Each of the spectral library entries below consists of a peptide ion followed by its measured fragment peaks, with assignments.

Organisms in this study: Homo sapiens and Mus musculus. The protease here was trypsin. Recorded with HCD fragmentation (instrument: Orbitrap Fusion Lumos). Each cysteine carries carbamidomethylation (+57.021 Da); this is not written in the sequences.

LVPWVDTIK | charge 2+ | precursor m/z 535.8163
143.12	2	?
147.11	6	y1
147.98	1	?
147.99	2	?
148.00	2	?
148.01	1	?
157.10	1	?
157.13	4	?
159.09	3	imm(W)
178.28	4	?
185.16	22	a2
199.18	2	?
213.16	7	b2
228.13	2	?
250.12	2	?
256.14	5	internal PW-CO
260.20	2	y2
270.18	2	?
281.05	2	?
284.14	9	internal PW
298.14	3	internal VDT-H2O
299.06	2	?
316.15	1	internal VDT
361.25	3	y3
383.21	2	internal VPW
420.73	1	y7-H2O 2+
429.74	100	y7 2+
442.60	1	?
476.27	4	y4
482.26	1	?
485.27	2	?
498.24	5	internal PWVD
500.27	2	?
515.76	4	?
541.81	1	?
542.76	2	?
543.27	3	?
559.32	3	?
562.31	2	?
572.30	6	?
575.34	17	y5
581.27	4	?
599.28	3	internal PWVDT
606.36	2	?
614.87	8	?
633.31	2	?
663.39	6	?
670.35	1	?
683.39	1	?
687.38	3	?
691.90	8	?
692.39	1	?
694.36	3	?
712.37	2	internal PWVDTI
761.42	19	y6
765.44	7	?
800.46	3	?
821.98	2	?
843.72	1	?
858.47	43	y7
919.43	2	?
919.76	2	?
957.45	2	?
1035.82	2	?
Confidence: 99%